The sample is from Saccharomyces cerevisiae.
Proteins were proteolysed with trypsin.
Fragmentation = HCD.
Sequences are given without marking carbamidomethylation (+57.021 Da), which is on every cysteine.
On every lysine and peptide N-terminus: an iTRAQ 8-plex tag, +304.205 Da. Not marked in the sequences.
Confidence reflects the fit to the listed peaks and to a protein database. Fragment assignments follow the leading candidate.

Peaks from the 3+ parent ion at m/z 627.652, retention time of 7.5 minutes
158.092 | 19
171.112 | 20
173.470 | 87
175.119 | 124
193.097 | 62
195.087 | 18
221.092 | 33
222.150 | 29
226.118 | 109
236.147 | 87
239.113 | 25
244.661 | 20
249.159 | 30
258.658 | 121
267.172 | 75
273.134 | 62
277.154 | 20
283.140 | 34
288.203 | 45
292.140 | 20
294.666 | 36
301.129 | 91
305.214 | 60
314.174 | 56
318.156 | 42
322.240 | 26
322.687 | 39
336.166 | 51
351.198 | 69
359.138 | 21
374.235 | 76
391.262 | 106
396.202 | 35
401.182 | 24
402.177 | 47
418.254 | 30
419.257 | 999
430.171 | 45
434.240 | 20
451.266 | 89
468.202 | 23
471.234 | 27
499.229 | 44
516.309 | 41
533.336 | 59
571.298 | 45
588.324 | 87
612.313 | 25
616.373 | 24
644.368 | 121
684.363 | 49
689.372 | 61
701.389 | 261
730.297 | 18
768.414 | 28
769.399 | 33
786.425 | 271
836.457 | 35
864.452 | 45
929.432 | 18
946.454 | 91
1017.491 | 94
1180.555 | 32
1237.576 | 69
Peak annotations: 175.12 [y1] | 288.20 [y2] | 451.27 [y3] | 588.32 [y4] | 294.67 [y4^2] | 689.37 [y5] | 786.43 [y6] | 946.45 [y7] | 1017.49 [y8] | 1180.56 [y9] | 1237.58 [y10] | 419.26 [b1] | 516.31 [b2] | 644.37 [b3] | 701.39 [b4] | 864.45 [b5] | 158.09 [y1-17] | 434.24 [y3-17] | 571.30 [y4-17] | 768.41 [y6-18] | 769.40 [y6-17] | 929.43 [y7-17] | 684.36 [b4-17] | 391.26 [a1] | 616.37 [a3] | 836.46 [a5] | 193.10 [int GY-28] | 221.09 [int GY] | 226.12 [int PQ] | 239.11 [int TH] | 249.16 [int YL-28] | 273.13 [int HY-28] | 277.15 [int YL] | 283.14 [int PQG] | 301.13 [int HY] | 318.16 [int PTH-18] | 336.17 [int PTH] | 359.14 [int CPT] | 402.18 [int THY] | 430.17 [int ACPT] | 499.23 [int PTHY] | 612.31 [int PTHYL] | 305.21 [intact tag]
Peptide candidates:
- NPQGYACPTHYLR [0.99]
Mods: only the fixed ones | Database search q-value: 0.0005 | Organism: Saccharomyces cerevisiae | Measured neutral mass: 1879.934 Da